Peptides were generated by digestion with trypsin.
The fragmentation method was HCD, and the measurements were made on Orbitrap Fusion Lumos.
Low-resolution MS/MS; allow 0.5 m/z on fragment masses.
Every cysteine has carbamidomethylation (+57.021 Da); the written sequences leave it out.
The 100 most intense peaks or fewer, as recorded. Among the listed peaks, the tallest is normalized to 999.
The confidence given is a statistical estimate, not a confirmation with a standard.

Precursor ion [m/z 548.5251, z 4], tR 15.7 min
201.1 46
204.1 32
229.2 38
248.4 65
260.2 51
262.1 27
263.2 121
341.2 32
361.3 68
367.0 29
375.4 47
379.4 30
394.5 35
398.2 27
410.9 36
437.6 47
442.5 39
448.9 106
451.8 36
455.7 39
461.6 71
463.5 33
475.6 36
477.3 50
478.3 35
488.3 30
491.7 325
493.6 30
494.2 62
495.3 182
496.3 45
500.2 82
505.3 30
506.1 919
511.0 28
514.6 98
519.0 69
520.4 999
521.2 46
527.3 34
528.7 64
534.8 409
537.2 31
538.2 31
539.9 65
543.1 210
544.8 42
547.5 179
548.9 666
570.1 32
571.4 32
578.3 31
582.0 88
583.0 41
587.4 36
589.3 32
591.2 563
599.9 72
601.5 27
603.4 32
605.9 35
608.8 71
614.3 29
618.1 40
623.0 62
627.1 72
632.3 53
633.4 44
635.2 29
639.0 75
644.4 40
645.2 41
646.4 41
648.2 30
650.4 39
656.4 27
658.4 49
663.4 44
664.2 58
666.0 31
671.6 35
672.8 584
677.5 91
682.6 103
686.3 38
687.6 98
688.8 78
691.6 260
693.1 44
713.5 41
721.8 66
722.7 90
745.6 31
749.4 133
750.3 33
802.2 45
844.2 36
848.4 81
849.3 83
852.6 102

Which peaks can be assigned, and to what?
| m/z | ion |
|---|---|
| 204.1 | y2 |
| 398.2 | y4 |
| 495.3 | y5 |
| 632.3 | y6 |
| 591.2 | y11^2+ |
| 672.8 | y12^2+ |
| 448.9 | y12^3+ |
| 852.6 | y15^2+ |
| 687.6 | y18^3+ |
| 260.2 | b2 |
| 488.3 | b4 |
| 589.3 | b5 |
| 749.4 | b6 |
| 848.4 | b7 |
| 506.1 | b8^2+ |
| 849.3 | b14^2+ |
| 682.6 | b18^3+ |
| 582.0 | y11-18^2+ |
| 496.3 | y5 iso1 |
| 750.3 | b6 iso1 |

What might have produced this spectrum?
MKVETCVYSGYKIHPGHGK
Est. probability: 0.99